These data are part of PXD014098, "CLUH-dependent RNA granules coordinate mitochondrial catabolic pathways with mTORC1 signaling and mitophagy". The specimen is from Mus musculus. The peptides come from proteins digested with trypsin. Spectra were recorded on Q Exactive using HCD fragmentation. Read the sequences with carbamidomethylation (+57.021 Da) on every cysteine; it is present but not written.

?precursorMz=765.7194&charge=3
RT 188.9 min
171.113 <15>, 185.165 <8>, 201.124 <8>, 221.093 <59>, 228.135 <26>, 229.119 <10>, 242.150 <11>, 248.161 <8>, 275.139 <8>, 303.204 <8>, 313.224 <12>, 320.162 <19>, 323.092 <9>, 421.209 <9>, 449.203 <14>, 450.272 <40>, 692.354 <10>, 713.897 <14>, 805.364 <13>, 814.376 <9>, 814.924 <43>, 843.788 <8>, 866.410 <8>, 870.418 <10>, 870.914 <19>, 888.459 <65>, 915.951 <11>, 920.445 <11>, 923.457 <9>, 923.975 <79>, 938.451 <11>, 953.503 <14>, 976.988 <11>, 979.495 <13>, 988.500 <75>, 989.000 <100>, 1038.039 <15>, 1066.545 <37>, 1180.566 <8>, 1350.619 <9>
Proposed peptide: YGVEAFSDVLRHEVQDFGVK (90%)
Modified residues: none
Formula: C104H155N27O32
Calculated mass: 2294.1331 Da
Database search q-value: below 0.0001
Organism: Mus musculus
Measured neutral mass: 2294.136 Da
Peak annotations: 201.124 -> int(VE-CO); 221.093 -> b2; 228.135 -> int(VQ); 229.119 -> int(VE); 303.204 -> y3; 320.162 -> b3; 421.209 -> a4; 449.203 -> b4; 450.272 -> y4; 692.354 -> y18 3+; 713.897 -> y12 2+; 814.924 -> y14 2+; 888.459 -> y15 2+; 923.457 -> b16 2+; 923.975 -> y16 2+; 979.495 -> y17-H2O 2+; 988.500 -> y17 2+; 989.000 -> y17 2+ isotope; 1038.039 -> y18 2+; 1066.545 -> y19 2+